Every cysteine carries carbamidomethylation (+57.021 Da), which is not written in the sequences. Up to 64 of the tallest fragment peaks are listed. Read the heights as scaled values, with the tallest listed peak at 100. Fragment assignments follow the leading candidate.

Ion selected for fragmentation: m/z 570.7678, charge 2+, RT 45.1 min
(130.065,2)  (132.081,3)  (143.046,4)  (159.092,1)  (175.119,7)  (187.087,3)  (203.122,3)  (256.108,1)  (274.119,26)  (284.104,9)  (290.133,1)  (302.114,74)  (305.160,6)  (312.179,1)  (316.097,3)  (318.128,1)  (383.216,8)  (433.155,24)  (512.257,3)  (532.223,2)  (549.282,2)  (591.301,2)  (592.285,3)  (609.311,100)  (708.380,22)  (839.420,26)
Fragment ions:
ion	m/z
y1+ +R	175.12
y2+ +H	312.18
y3+ +A	383.22
y4+ +E	512.26
y5+ +P	609.31
y5++	305.16
y6+ +V	708.38
y7+ +M	839.42
b2+ +DW	302.11
b3+ +M	433.16
b4+ +V	532.22
y5-H2O+	591.30
y5-NH3+	592.29
b2-H2O+	284.10
a2+	274.12
WM-CO internal	290.13
WM internal	318.13
W immonium	159.09
Candidates, best first: {"DWMVPEAHR": "firm"}
Error: +2.5 ppm; Backbone bonds with an ion: 7 of 8; Taxon: Homo sapiens; Neutral mass: 1139.521 Da; Order taken from the database: D1-W2

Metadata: Source species: Homo sapiens. The experiment used HCD for fragmentation.